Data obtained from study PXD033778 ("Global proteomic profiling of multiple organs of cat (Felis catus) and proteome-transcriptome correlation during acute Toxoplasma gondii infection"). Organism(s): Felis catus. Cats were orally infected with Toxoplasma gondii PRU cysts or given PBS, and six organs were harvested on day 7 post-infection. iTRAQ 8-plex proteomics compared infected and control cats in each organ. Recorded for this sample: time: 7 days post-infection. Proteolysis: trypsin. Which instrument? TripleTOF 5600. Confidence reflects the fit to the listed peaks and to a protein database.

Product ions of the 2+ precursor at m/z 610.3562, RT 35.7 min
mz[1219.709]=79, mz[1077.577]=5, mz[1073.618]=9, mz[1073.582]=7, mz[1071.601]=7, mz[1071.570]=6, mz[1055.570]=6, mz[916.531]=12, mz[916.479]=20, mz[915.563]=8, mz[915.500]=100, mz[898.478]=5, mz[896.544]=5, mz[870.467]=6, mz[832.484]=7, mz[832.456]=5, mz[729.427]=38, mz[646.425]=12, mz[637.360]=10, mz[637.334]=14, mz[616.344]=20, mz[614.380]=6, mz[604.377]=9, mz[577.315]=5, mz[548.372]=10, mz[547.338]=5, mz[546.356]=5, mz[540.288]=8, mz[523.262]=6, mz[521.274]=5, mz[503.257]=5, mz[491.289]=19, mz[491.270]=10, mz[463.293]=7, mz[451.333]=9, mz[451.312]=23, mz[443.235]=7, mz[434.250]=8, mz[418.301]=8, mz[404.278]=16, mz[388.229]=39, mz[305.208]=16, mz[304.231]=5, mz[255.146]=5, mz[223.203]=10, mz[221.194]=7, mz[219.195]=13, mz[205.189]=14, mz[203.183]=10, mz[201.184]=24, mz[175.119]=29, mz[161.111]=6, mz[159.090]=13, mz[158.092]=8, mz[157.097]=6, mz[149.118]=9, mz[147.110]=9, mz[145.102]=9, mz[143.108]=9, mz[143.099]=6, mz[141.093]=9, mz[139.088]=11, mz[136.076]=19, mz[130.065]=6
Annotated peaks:
175.119 → y1
388.229 → y3
503.257 → y4
616.344 → y5
729.427 → y6
491.289 → b1
604.377 → b2
832.484 → b4
158.092 → y1-NH3
463.293 → a1
1219.709 → p
159.090 → Imm-W
Ranking:
1. (+304.21)-WLLDNVR (near certain)
Modifications: an iTRAQ 8-plex tag on the N-terminus | Formula: C49[13C]7H90N15[15N]O14 | Monoisotopic mass: 1218.7028 Da | Share of listed intensity explained: 32% | Bonds covered: 5 of 6 | Order not fixed by the main ion series: N5-V6